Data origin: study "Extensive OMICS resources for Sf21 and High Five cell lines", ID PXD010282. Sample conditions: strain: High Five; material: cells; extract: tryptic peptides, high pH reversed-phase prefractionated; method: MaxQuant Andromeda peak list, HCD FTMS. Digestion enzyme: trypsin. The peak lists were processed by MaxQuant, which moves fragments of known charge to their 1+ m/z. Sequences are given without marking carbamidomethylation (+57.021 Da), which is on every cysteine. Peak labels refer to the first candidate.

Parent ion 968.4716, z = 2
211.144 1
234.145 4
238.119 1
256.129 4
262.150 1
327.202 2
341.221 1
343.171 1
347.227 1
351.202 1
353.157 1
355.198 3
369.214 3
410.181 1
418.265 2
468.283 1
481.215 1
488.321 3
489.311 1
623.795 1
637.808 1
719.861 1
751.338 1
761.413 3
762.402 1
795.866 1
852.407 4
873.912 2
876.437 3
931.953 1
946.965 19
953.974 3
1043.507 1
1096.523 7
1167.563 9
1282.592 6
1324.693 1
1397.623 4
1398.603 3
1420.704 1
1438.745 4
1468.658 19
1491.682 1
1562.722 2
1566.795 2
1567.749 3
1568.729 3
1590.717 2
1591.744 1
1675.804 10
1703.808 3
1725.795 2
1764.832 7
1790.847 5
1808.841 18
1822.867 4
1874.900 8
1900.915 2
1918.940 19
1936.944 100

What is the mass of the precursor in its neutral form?
(m/z − 1.00728) × 2 = 1934.929 Da.

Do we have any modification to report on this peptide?
Yep: deamidation on N8.

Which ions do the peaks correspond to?
y2 (262.150) | y4 (488.321) | y7 (761.413) | y8 (876.437) | y10 (1096.523) | y11 (1167.563) | y12 (1282.592) | y13 (1397.623) | y14 (1468.658) | y17 (1725.795) | y18 (1822.867) | b2 (211.144) | b4 (369.214) | b5 (468.283) | b4-H2O (351.202) | a4 (341.221) | int(PSA-H2O) (238.119) | int(PSA) (256.129) | int(PSAV) (355.198)

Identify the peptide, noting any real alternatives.
LPSAVADN[Deamidated]AGYDSADLISR
How sure: 0.99
Competing matches: none

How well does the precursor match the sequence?
We calculate m/z 968.4684, so the error is +3.4 ppm.

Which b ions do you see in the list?
b2, b4 and b5.

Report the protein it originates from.
T-complex protein 1 subunit beta (LOC118263692, A0A9R0CWS6, Spodoptera frugiperda), residues 468 to 486; it is shared, with other genes numbering 1.

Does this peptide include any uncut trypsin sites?
The peptide contains none.